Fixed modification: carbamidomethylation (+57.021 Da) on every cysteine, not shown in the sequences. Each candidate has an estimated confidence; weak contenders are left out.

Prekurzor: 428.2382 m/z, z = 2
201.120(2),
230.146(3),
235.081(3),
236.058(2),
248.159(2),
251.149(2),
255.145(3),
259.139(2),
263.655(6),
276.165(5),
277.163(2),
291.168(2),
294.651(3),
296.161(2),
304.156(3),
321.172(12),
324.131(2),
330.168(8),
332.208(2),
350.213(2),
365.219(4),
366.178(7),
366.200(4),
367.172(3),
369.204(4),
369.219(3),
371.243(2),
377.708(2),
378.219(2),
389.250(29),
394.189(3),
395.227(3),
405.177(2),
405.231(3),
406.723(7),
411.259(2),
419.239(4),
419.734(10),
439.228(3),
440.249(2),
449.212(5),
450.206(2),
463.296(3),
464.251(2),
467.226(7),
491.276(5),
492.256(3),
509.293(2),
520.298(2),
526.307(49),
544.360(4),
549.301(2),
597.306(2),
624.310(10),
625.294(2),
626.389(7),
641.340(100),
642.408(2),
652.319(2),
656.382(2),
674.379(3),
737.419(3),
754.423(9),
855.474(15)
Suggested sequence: TLDHITR 95%
Modified residues: none; Chemical formula: C36H62N12O12; Calculated monoisotopic mass: 854.4610 Da; Mass error: +1.0 ppm; Intensity explained: 65%; Backbone bonds with an ion: 5 of 6; Neutral mass: 854.462 Da; Stretches of unproven order: T6-R7
Annotation:
* 251.149 = int. HI
* 255.145 = y4-NH3++
* 259.139 = y2-NH3
* 263.655 = y4++
* 276.165 = y2
* 321.172 = y5++
* 330.168 = b3
* 366.178 = int. LDH
* 369.204 = y6-NH3++
* 371.243 = y3-H2O
* 377.708 = y6++
* 389.250 = y3
* 419.239 = prec-H2O++
* 439.228 = a4
* 449.212 = b4-H2O
* 467.226 = b4
* 509.293 = y4-NH3
* 526.307 = y4
* 624.310 = y5-NH3
* 641.340 = y5
* 754.423 = y6

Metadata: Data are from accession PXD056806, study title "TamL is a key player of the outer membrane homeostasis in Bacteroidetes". Origin (species): Flavobacterium johnsoniae. Sample conditions: medium: CYE medium. Proteins were digested with trypsin. Acquisition was done on timsTOF Pro.